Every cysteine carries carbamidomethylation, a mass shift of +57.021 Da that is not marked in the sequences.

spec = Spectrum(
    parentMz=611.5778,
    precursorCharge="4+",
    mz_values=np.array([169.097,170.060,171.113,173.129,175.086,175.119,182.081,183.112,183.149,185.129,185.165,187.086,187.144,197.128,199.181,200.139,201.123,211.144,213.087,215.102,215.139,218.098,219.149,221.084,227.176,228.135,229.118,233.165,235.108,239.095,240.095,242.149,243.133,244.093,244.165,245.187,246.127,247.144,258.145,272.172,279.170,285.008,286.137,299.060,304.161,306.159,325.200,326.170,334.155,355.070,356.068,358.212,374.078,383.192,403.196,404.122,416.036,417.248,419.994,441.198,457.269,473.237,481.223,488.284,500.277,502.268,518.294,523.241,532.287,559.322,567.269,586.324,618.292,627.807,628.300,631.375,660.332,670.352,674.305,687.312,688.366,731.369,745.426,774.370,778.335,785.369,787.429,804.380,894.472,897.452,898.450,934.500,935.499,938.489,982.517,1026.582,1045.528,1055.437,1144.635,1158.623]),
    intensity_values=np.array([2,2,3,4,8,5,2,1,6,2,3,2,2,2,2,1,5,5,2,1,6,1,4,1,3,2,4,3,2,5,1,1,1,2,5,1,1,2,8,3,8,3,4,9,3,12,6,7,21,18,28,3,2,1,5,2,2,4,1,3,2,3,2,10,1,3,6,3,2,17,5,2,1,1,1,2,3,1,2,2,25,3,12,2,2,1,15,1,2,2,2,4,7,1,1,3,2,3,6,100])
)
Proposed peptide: IAAFADAAVDPIDFPLAPAYAVPK
Confidence: fairly confident
Formula: C117H175N25O32; Calculated mass: 2442.2835 Da; Precursor mass error: -0.6 ppm; Backbone bonds with an ion: 6 of 23; Protein match: Acetyl-CoA acetyltransferase, mitochondrial (Acat1, Q8QZT1); Position in protein: 309-332; Precursor neutral mass: 2442.282 Da
Assignments: 185.129 (b_2), 244.165 (y_2), 660.332 (b_7), 731.369 (b_8), 745.426 (y_7), 1026.582 (y_10)

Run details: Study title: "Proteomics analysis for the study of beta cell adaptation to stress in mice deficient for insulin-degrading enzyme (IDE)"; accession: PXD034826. organism=Mus musculus. Digestion protease: trypsin. For these measurements the instrument was timsTOF. Fragment m/z values are singly charged equivalents where a charge could be assigned, and as recorded otherwise.